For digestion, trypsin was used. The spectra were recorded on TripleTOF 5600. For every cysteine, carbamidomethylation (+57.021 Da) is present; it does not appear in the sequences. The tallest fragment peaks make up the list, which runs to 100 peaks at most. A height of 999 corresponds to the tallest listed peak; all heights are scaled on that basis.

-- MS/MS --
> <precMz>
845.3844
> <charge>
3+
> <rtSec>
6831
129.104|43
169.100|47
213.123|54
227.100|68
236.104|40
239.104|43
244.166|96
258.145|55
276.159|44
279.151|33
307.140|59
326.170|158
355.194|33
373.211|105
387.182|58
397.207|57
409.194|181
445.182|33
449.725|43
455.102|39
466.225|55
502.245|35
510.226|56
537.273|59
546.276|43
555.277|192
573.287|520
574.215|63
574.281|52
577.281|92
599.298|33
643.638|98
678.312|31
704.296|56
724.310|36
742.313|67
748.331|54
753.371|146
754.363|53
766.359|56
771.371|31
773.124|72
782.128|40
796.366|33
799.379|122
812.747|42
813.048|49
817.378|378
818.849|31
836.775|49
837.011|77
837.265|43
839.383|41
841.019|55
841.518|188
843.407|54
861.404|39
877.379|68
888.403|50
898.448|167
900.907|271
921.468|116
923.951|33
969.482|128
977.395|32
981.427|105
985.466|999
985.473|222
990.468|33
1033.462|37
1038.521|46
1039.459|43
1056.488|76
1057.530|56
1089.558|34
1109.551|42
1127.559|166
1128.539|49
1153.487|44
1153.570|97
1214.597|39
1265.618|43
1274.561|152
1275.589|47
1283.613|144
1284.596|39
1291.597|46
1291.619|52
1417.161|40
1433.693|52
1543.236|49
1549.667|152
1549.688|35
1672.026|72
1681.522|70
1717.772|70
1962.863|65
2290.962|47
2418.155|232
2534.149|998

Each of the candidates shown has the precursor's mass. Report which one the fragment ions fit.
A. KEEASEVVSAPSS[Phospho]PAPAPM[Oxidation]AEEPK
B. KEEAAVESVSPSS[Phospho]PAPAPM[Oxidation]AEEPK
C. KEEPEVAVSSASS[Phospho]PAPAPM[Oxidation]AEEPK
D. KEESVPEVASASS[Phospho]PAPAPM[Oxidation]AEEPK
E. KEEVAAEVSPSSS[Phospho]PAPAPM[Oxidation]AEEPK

Choose D, KEESVPEVASASS[Phospho]PAPAPM[Oxidation]AEEPK. Match counts for b and y ions: 20 for A, 20 for B, 22 for C, 25 for D and 21 for E.

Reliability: 95%
Peak labels: 985.47 y(9)+; 2534.15 precursor+; 573.29 b(5)+; 817.38 y(7)+; 555.28 b(5)-H2O+; 409.19 y(7)++; 898.45 b(8)+; 1127.56 b(11)+; 326.17 internal VPE; 1283.61 b(13)-H3PO4+; 969.48 b(9)+; 799.38 b(7)+; 921.47 y(9)-CH4SO+; 981.43 b(19)++; 373.21 y(3)+; 1153.57 y(11)+; 244.17 y(2)+; 577.28 y(11)++; 1056.49 y(10)+; 1717.77 b(17)+; 227.10 internal PE; 574.22 internal PM[Oxidation]AEE; 387.18 b(3)+; 397.21 internal PEVA; 704.30 y(13)++; 258.15 b(2)+; 888.40 y(8)+; 2290.96 b(22)+; 1038.52 b(10)-H2O+; 1039.46 y(10)-NH3+; 449.73 b(8)++; 1109.55 b(11)-H2O+; 839.38 precursor-H2O+++; 1214.60 b(12)+; 1549.69 b(15)+; 502.25 y(4)+; 1089.56 y(11)-CH4SO+; 355.19 y(3)-H2O+; 818.85 y(16)++